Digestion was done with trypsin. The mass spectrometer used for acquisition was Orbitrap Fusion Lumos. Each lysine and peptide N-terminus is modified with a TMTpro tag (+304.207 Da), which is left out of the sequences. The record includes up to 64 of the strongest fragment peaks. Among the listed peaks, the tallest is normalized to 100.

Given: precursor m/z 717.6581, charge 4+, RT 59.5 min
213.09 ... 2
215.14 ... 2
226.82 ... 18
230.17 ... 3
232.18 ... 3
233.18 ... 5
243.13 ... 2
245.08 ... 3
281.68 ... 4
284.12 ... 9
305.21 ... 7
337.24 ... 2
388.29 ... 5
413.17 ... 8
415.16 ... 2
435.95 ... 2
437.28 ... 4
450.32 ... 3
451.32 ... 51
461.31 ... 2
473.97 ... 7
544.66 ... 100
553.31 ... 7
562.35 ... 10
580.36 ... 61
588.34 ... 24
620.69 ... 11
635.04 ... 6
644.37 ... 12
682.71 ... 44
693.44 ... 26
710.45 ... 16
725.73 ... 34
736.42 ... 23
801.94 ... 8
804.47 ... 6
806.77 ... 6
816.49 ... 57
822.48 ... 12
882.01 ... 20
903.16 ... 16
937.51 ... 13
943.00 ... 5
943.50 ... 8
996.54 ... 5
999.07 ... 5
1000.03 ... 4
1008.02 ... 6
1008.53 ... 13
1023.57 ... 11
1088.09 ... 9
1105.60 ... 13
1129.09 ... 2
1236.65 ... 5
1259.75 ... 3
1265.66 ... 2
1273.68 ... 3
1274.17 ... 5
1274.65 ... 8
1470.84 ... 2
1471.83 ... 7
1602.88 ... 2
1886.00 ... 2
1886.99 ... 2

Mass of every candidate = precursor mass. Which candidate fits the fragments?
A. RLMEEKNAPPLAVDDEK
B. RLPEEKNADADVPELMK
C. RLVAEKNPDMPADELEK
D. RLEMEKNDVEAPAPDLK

C fits best. Ion matches (b and y): 4 for A, 2 for B, 24 for C and 2 for D.

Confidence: almost certain
Labelled peaks:
544.66: b9 3+
580.36: y2
816.49: b9 2+
451.32: y1
682.71: b13 3+
725.73: b14 3+
693.44: y3
588.34: b10 3+
882.01: b10 2+
710.45: b7 2+
937.51: y5
1105.60: y7
822.48: y4
644.37: b12 3+
620.69: b11 3+
1023.57: b13 2+
562.35: y2-H2O
1088.09: b14 2+
284.12: int. PAD
413.17: int. PADE
473.97: b7 3+
305.21: tag ion
553.31: y7 2+
804.47: y4-H2O
1236.65: y8
437.28: b5 2+
281.68: y2-H2O 2+
245.08: int. DE
243.13: int. EL
215.14: int. EL-CO
415.16: int. DMPA
435.95: b6 3+
213.09: int. PD
461.31: b1
337.24: b3 2+